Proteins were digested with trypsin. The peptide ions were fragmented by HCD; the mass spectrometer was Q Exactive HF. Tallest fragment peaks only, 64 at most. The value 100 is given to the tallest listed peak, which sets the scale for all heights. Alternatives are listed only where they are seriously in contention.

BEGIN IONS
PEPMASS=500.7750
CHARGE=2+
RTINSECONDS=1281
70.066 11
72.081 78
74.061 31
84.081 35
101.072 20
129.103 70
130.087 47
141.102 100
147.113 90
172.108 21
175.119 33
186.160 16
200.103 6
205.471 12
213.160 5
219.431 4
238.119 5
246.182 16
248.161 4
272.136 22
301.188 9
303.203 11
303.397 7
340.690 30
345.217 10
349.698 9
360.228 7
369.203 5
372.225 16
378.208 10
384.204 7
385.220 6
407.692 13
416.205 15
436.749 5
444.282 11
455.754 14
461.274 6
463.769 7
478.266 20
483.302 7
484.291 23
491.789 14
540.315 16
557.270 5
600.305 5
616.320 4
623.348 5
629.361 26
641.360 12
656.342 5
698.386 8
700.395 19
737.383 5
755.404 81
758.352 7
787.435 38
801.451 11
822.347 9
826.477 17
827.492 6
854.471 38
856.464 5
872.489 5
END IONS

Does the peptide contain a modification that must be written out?
Yes. What should be reported: carbamidomethylation on the N-terminus.

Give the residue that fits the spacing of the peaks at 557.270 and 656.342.
The step is 99.072; valine (V) has residue mass 99.068 and matches it.

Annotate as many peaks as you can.
y(1)+ at 147.113, y(2)+ at 248.161, y(3)+ at 345.217, y(4)+ at 444.282, y(6)+ at 616.320, y(8)+ at 801.451, y(9)+ at 872.489, y(9)++ at 436.749, b(2)+ at 200.103, b(4)+ at 385.220, b(6)+ at 557.270, b(7)+ at 656.342, y(1)-H2O+ at 129.103, y(1)-NH3+ at 130.087, y(9)-H2O+ at 854.471, a(1)+ at 101.072, a(2)+ at 172.108, P immonium at 70.066, V immonium at 72.081, T immonium at 74.061, K-NH3 immonium at 84.081

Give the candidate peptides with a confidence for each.
(+57.02)-AAGKGDVPTK, 85%

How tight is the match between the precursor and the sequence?
Using the theoretical m/z of 500.7747, one obtains an error of +0.5 ppm.

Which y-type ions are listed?
y1, y2, y3, y4, y6, y8 and y9.